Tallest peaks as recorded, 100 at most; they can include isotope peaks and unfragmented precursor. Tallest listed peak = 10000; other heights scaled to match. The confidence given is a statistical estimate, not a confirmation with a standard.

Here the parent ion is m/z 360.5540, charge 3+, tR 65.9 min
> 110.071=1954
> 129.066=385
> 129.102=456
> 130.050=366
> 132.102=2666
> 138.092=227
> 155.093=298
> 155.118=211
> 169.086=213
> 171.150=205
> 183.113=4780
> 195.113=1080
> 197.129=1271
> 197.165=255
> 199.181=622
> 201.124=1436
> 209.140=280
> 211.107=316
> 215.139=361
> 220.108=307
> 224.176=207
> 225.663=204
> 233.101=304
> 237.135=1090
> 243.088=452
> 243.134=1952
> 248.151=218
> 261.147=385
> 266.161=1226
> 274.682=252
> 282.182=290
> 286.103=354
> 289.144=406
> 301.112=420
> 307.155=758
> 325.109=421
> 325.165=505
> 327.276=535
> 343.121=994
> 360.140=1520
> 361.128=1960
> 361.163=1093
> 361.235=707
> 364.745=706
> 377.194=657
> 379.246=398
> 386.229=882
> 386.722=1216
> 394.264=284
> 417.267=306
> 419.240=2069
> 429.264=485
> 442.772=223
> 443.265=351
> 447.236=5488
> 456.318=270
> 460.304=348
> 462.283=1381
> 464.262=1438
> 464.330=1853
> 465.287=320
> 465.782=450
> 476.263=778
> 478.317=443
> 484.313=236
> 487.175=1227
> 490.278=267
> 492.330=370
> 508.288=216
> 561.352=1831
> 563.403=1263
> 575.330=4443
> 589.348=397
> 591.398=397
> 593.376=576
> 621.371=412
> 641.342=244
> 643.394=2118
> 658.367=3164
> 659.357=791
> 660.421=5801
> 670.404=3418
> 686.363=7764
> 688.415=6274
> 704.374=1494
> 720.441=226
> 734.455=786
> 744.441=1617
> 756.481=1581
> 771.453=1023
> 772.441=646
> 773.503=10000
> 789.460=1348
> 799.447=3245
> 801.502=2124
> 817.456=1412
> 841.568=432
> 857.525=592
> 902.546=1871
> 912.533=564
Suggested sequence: EVVHKIIEL, 0.90
Modifications: none; Precursor mass error: +1.4 ppm; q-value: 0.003; Species: Homo sapiens; Neutral mass: 1078.640 Da
Interpreted peaks: 110.071: imm H, 132.102: y1, 201.124: a2, 211.107: b2-H2O, 243.134: y2-H2O, 261.147: y2, 379.246: internal HKI, 417.267: y7-H2O++, 447.236: b4-H2O, 465.782: b8-H2O++, 478.317: internal VHKI, 484.313: internal KIIE, 492.330: internal HKII, 575.330: b5-H2O, 688.415: b6-H2O, 734.455: y6-H2O, 801.502: b7-H2O

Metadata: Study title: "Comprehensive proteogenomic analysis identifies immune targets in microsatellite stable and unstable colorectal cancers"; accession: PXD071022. Sample from Homo sapiens. Experimental condition: material: primary tumor tissue (large intestine); clinical group: colorectal adenocarcinoma; extract: HLA class I peptides (W6/32 immunoprecipitation). Prep note: protease digestion skipped. Acquired on Orbitrap Ascend.